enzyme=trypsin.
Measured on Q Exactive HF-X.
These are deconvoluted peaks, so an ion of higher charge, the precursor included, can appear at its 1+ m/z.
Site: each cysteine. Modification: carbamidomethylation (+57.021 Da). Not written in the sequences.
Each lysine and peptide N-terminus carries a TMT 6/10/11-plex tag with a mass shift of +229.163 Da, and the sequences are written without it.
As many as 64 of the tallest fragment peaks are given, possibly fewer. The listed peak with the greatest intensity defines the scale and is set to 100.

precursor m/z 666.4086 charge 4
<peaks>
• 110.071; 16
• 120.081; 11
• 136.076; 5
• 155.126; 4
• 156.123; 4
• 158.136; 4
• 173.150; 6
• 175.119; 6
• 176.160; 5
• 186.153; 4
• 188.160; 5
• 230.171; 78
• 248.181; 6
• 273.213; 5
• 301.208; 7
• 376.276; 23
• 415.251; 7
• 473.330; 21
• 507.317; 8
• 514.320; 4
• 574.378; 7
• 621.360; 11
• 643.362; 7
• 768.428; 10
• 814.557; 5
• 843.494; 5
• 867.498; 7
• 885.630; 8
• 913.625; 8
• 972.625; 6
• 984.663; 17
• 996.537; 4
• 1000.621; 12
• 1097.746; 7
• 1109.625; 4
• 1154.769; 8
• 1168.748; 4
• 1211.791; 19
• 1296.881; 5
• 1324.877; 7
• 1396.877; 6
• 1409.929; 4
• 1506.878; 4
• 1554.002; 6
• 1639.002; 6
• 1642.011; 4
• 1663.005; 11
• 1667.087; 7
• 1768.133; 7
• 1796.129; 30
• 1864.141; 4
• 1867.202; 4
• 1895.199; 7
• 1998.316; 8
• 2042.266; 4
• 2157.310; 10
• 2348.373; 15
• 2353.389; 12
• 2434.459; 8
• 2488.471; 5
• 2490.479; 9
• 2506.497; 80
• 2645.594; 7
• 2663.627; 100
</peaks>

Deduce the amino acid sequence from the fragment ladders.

For precursor m/z 666.4086 and charge 4+: neutral mass 2661.605 Da.

From the C-terminus, the y series, with water plus one proton (19.018) as its origin:
y1 376.276: +357.258 = K(+229.16)
y2 507.317: +131.041 = M
y3 621.360: +114.043 = N
y4 768.428: +147.068 = F
y5 867.498: +99.070 = V
y6 996.537: +129.039 = E
y7 1109.625: +113.088 = L/I
y ion 1663.005: +553.380 = residues left unassigned
Gap from the last y ion to MH+: 999.61 = residues left unassigned

b series read N-terminus first; origin at a proton (1.007):
b1 301.208: +300.201 = A with the terminal +229.16
b2 415.251: +114.043 = N
b3 514.320: +99.069 = V
b4 643.362: +129.042 = E
b5 1000.621: +357.259 = K(+229.16)
b ion 1554.002: +553.381 = residues left unassigned
b ion 1667.087: +113.085 = L/I
b ion 1796.129: +129.042 = E
b ion 1895.199: +99.070 = V
b ion 2042.266: +147.067 = F
Whole peptide (MH+, less water) minus the last b ion: 602.34 = residues left unassigned

Partial sequence: ANVEK(553.381 Da)LEVFNMK. L = Leu or Ile.

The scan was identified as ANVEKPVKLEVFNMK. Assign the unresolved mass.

Gap 553.381 -> PVK(tmt) (553.379)
Whole peptide: calculated 2661.606 Da, measured 2661.605.

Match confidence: 99%
Interpreted peaks: 120.081 is immonium F | 230.171 is intact tag | 273.213 is a1 | 301.208 is b1 | 376.276 is y1 | 415.251 is b2 | 507.317 is y2 | 514.320 is b3 | 621.360 is y3 | 643.362 is b4 | 768.428 is y4 | 867.498 is y5 | 972.625 is a5 | 996.537 is y6 | 1000.621 is b5 | 1109.625 is y7 | 1554.002 is b8 | 1663.005 is y10 | 1667.087 is b9 | 1768.133 is a10 | 1796.129 is b10 | 1867.202 is a11 | 1895.199 is b11 | 2042.266 is b12